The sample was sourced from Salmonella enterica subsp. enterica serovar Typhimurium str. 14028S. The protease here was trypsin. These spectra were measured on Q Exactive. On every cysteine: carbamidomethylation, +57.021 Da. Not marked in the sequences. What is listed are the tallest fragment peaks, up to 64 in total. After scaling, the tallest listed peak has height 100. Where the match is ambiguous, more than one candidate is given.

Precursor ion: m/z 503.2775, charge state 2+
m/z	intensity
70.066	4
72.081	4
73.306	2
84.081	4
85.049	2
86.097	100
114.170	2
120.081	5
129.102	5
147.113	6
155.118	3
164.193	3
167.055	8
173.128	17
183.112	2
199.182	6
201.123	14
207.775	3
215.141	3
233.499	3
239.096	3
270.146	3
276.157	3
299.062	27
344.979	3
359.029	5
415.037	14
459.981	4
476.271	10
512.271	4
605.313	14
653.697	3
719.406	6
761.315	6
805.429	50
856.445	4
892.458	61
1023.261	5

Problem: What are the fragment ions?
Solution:
147.11  y1+ +K
276.16  y2+ +E
476.27  y4+ +SL
605.31  y5+ +E
805.43  y7+ +SL
892.46  y8+ +S
201.12  b2+ +IS
129.10  y1-H2O+
183.11  b2-H2O+
270.15  b3-H2O+
512.27  b5-H2O+
173.13  a2+
84.08  immonium K-NH3
86.10  immonium L/I

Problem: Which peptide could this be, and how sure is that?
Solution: ISSLESLEK
Assignment confidence: firm, 99%

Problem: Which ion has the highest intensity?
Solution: m/z 86.097 represents immonium L/I, namely the immonium ion of leucine or isoleucine.

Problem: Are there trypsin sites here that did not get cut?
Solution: No missed cleavages.

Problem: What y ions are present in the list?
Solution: y1, y2, y4, y5, y7 and y8.